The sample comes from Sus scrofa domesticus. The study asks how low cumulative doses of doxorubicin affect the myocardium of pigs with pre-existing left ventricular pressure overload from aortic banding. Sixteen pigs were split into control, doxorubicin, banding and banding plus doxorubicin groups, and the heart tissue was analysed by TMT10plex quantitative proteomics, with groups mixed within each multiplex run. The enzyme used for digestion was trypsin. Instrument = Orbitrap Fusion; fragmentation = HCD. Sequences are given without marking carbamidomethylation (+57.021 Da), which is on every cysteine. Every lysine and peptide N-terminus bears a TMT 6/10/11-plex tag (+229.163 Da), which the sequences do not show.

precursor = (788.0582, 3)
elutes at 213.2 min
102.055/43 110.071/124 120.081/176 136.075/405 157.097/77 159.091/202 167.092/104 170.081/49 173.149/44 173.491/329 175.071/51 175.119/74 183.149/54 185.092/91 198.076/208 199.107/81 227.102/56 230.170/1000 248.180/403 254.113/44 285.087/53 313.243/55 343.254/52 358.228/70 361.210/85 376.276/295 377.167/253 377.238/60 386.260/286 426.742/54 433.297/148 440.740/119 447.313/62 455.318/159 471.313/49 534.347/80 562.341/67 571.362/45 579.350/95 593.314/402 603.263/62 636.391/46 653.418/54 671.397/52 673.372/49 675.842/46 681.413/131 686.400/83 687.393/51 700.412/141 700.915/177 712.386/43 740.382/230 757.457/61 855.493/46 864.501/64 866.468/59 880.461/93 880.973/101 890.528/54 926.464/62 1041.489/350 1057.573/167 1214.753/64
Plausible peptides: {"FTDFWDYTPKPEPSSS": "99%"}
Modifications: only the fixed ones; Formula: C105[13C]8H158N20[15N]2O33; Monoisotopic mass: 2361.1571 Da; Explained intensity: 45%; Organism: Sus scrofa; Observed mass: 2361.153 Da; Order not shown by the fragments: T2-D3, Y7-T8, P9-K10, P11-E12, P13-S16
Interpreted peaks: 230.170 = whole tag; 136.075 = imm Y; 593.314 = b3; 1041.489 = b6; 377.167 = y4; 740.382 = b4; 159.091 = imm W; 120.081 = imm F; 1057.573 = y8; 681.413 = internal PKPE; 880.461 = b10^2; 926.464 = b5; 603.263 = y6; 377.238 = b1; 653.418 = internal TPKP; 175.071 = y2-H2O; 102.055 = imm E; 712.386 = a4